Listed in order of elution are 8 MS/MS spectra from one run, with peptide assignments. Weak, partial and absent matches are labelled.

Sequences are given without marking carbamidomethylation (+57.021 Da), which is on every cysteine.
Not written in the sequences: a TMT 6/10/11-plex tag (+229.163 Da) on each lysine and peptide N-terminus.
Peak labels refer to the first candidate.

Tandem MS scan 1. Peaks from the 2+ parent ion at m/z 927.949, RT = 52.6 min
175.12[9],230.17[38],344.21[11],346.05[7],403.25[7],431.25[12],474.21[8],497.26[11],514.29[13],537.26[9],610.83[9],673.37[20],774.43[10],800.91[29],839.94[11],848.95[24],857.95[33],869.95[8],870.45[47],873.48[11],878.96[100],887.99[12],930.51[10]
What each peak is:
175.12,y1
230.17,intact tag
344.21,b1
403.25,a2
431.25,b2
514.29,y5-H3PO4
673.37,b4
774.43,b5
873.48,b6
878.96,parent-H3PO4++
930.51,b7
Possible peptides:
#1 NSLETVGTPDS[+79.9663]GRGR, 95%
#2 NSLETVGT[+79.9663]PDSGRGR, 5%
Localization is not certain.
From protein: Synaptotagmin-7 (Syt7, Q9R0N7)
Measured neutral mass: 1853.883 Da

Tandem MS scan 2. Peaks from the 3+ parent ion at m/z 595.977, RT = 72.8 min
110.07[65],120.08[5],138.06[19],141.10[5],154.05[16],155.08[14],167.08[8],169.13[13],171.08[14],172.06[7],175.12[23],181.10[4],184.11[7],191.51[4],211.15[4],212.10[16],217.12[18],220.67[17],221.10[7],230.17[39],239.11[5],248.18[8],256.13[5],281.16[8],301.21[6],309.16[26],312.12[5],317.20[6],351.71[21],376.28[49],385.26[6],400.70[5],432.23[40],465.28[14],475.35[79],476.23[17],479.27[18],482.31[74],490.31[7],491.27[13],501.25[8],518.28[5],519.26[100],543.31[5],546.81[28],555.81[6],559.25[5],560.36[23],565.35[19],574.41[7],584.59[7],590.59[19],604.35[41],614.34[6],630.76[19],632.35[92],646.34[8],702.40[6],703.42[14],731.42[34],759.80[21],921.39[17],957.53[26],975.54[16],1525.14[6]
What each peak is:
110.07,imm(H)
155.08,internal PG
175.12,y1
211.15,internal PI
221.10,internal TH-H2O
230.17,intact tag
239.11,internal TH
256.13,internal PGT
317.20,b1
351.71,y6-H3PO4++
385.26,y3
400.70,y6++
432.23,b2
465.28,y4-NH3
479.27,y9-H3PO4++
482.31,y4
491.27,a3
501.25,b3-H2O
519.26,b3
565.35,y5-H3PO4
604.35,a4
614.34,b4-H2O
632.35,b4
702.40,y6-H3PO4
703.42,a5
731.42,b5
957.53,y9-H3PO4
Possible peptides:
#1 SDSLVPGTHT[+79.9663]PPIR, 99%
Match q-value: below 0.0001
From protein: Phosphatase and actin regulator 1 (Phactr1, Q2M3X8)
Measured neutral mass: 1784.909 Da

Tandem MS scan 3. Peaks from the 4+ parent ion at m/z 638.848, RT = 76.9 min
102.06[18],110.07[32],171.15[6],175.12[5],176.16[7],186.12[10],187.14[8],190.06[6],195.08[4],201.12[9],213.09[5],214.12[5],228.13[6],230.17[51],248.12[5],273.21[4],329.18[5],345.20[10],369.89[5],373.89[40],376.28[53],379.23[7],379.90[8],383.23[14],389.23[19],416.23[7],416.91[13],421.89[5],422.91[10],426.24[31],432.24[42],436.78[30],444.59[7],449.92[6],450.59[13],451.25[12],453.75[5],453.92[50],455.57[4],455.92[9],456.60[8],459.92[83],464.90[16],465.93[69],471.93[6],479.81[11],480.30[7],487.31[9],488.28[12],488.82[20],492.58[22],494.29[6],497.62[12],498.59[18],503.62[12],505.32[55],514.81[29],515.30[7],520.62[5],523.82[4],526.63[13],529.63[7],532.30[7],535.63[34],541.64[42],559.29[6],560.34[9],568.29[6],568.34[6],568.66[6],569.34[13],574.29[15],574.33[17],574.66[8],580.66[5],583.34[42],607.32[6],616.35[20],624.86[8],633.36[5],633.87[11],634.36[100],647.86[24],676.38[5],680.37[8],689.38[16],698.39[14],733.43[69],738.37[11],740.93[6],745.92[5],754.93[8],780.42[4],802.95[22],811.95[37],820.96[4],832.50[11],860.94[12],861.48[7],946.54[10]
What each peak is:
102.06,imm(E)
110.07,imm(H)
186.12,internal NV-CO
214.12,internal NV
228.13,internal LN
230.17,intact tag
329.18,internal TLN
345.20,b1
376.28,y1
416.23,b2
421.89,b7+++
436.78,b4++
464.90,b8+++
480.30,b5++
487.31,a3
498.59,b9+++
505.32,y2
514.81,b6-H3PO4++
515.30,b3
574.29,b11+++
583.34,b7-H3PO4++
607.32,b12+++
616.35,y3-H2O
634.36,y3
647.86,b8-H3PO4++
698.39,b9-H3PO4++
733.43,y4
738.37,b9-H2O++
754.93,b10-H3PO4++
811.95,b11-H3PO4++
832.50,y5
860.94,b11++
861.48,b12-H3PO4++
946.54,y6
Possible peptides:
#1 DAVKSS[+79.9663]HETLNVVEEK, 85%
#2 DAVKS[+79.9663]SHETLNVVEEK, 10%
Localization is not certain.
From protein: 4.1G protein (Epb41l2, Q811C0)
Measured neutral mass: 2551.363 Da

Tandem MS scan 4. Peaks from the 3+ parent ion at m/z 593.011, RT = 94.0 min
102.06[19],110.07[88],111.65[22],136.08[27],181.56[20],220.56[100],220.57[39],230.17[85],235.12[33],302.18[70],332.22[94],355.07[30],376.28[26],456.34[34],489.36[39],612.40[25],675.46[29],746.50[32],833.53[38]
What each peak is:
110.07,imm(H)
230.17,intact tag
376.28,y1
456.34,b2
489.36,y2
612.40,b4-H3PO4
675.46,y4
746.50,y5
833.53,y6
Possible peptides:
#1 LLSS[+79.9663]PHSASVLK, 85%
#2 LLS[+79.9663]SPHSASVLK, 15%
Localization is not certain.
From protein: Neuronal PAS domain-containing protein 3 (Npas3, Q9QZQ0)
Measured neutral mass: 1776.011 Da

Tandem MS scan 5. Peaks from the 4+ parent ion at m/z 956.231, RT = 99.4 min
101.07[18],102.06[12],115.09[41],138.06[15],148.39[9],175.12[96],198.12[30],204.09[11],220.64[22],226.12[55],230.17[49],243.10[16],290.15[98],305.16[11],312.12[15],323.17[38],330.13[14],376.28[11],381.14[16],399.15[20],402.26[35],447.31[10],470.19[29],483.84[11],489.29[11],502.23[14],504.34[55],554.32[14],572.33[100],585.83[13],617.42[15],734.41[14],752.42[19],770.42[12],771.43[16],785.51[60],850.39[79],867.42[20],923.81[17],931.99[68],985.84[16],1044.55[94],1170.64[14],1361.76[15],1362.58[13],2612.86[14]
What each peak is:
101.07,imm(Q)
102.06,imm(E)
175.12,y1
198.12,internal PQ-CO
226.12,internal PQ
230.17,intact tag
290.15,y2
323.17,internal PPQ
402.26,b2
489.29,b3
502.23,y4
572.33,b4-H3PO4
770.42,b6-H3PO4
850.39,b6-H2O
931.99,y17++
1044.55,y19++
1361.76,y12-NH3
Possible peptides:
#1 TAST[+79.9663]PTPPQTGGSLEPQPNGESPQVAVIIRPDDR, 85%
#2 something else, 15%
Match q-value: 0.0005
From protein: Eukaryotic translation initiation factor 4 gamma 1 (Eif4g1, Q6NZJ6)
Measured neutral mass: 3820.895 Da

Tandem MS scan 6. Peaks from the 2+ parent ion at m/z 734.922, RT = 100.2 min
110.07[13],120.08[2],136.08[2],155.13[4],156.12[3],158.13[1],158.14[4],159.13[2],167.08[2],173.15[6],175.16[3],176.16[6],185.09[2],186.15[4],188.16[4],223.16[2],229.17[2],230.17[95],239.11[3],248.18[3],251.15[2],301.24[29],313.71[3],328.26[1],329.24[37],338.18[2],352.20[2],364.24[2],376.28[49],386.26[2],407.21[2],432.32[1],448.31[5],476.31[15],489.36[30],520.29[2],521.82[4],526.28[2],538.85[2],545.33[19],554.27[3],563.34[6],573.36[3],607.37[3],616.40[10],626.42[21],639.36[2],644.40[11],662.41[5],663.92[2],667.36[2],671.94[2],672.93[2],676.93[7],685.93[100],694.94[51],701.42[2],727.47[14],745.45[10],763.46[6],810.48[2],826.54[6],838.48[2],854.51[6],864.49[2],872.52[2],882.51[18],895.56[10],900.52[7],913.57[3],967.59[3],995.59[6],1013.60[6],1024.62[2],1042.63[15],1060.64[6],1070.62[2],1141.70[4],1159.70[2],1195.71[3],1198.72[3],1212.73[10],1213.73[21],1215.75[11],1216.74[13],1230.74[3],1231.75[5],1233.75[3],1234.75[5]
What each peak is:
110.07,imm(H)
120.08,imm(F)
223.16,internal HI-CO
230.17,intact tag
239.11,internal TH
251.15,internal HI
301.24,a1
329.24,b1
338.18,internal VTH
352.20,internal THI
364.24,y4++
376.28,y1
448.31,a2
476.31,b2
489.36,y2
521.82,y7-H3PO4++
545.33,b3-H3PO4
626.42,y3
644.40,b4-H3PO4
685.93,parent-H3PO4++
727.47,y4
745.45,b5-H3PO4
826.54,y5
882.51,b6-H3PO4
895.56,y6-H3PO4
995.59,b7-H3PO4
1042.63,y7-H3PO4
Possible peptides:
#1 VFS[+79.9663]VTHIK, 98%
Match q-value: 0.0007
From protein: Synaptic vesicle glycoprotein 2A (Sv2a, Q9JIS5)
Measured neutral mass: 1467.829 Da

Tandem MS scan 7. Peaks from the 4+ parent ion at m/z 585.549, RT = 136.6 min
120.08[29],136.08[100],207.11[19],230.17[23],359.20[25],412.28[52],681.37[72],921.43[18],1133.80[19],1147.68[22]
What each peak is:
120.08,imm(F)
136.08,imm(Y)
230.17,intact tag
359.20,y3
412.28,b2-H3PO4
681.37,y6
921.43,b7
Possible peptides:
#1 S[+79.9663]LPAGDALYLSFNPPQPSR, 55%
#2 something else, 45%
Measured neutral mass: 2338.167 Da

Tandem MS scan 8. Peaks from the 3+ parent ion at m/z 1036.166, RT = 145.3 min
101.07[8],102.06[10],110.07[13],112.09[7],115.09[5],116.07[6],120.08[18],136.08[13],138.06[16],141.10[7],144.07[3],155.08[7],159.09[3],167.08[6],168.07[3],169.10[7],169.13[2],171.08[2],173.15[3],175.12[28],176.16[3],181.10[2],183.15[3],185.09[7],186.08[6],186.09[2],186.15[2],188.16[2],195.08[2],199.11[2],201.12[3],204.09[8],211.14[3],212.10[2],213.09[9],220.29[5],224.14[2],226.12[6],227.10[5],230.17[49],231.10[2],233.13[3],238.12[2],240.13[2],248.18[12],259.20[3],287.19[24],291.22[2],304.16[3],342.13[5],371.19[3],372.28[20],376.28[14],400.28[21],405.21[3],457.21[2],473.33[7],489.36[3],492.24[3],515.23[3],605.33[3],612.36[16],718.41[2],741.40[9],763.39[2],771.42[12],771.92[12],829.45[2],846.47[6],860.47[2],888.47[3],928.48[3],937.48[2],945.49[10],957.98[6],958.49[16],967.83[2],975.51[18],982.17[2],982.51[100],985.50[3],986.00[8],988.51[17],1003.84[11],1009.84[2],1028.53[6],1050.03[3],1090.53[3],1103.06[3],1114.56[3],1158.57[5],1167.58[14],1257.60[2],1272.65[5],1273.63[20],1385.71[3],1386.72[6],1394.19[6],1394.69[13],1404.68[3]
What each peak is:
101.07,imm(Q)
102.06,imm(E)
112.09,imm(R-NH3)
120.08,imm(F)
136.08,imm(Y)
175.12,y1
230.17,intact tag
259.20,a1
287.19,b1
304.16,y2
342.13,internal PDE
371.19,internal EQL
372.28,a2
400.28,b2
405.21,y3
492.24,y4
605.33,y5
612.36,b4
718.41,y6
741.40,b5
771.42,y13-H3PO4++
771.92,y13-H3PO4++ isotope
829.45,y7-NH3
846.47,y7
860.47,a6
888.47,b6
945.49,b7
958.49,y8-NH3
975.51,y8
1028.53,b8-CH4SO
1272.65,y11-H3PO4
Possible peptides:
#1 GLPDEFGM[+15.9949]PYDRILS[+79.9663]DEQLLSTER, 95%
From protein: Protein shisa-6 (Shisa6, Q3UH99)
Measured neutral mass: 3105.476 Da

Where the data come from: The biological material was derived from Mus musculus. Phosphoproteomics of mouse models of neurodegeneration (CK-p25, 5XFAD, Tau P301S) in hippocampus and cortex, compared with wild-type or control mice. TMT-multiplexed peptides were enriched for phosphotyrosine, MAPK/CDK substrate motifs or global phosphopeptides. Sample details: method: TMT labelled, phosphopeptide enrichment, LC-MS/MS. Proteins were cut into peptides with trypsin. The method of fragmentation was HCD.